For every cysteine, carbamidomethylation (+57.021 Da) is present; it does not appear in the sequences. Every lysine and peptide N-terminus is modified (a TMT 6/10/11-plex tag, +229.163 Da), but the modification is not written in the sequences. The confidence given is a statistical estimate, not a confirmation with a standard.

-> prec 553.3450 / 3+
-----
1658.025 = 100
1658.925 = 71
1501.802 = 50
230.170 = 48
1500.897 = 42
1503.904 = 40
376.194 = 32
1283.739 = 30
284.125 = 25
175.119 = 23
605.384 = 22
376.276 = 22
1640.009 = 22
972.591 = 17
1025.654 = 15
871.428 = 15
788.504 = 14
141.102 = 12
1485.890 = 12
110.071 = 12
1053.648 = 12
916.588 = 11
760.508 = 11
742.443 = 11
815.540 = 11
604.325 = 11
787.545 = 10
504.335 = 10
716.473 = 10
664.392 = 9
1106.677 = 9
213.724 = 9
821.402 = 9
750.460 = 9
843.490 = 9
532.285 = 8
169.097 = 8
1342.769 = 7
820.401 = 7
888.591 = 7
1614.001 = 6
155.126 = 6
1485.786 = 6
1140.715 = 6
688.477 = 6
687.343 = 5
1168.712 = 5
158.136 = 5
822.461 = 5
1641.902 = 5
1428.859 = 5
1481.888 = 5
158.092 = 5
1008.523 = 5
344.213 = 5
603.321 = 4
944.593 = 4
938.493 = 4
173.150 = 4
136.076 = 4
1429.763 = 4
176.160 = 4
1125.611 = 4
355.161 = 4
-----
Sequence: EKVTHTQK
Match confidence: 99%
Modified residues: only the fixed ones
Elemental formula: C65[13C]12H131N16[15N]3O20
Monoisotopic mass: 1657.0131 Da
Precursor mass error: +0.0 ppm
Matched intensity: 34%
Bond coverage: 6 of 7
Protein match: Periplakin (PPL, O60437)
Location: 1439-1446
Labelled peaks:
110.07,imm H
230.17,cleaved tag
376.28,y1
504.34,y2
605.38,y3
688.48,a2
716.47,b2
742.44,y4
787.55,a3
815.54,b3
843.49,y5
888.59,a4
916.59,b4
1025.65,a5
1053.65,b5
1658.03,precursor

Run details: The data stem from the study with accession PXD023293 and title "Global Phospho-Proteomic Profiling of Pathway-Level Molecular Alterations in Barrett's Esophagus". The biological source of the sample is Homo sapiens. Sample conditions: material: esophageal biopsy; multiplexed: Barrett's esophagus, paired adjacent normal and non-Barrett's control biopsies. Enzymatic digestion was performed using trypsin. Spectra were acquired on Q Exactive HF-X. Where isotope peaks gave a fragment's charge, it was converted to its singly charged m/z.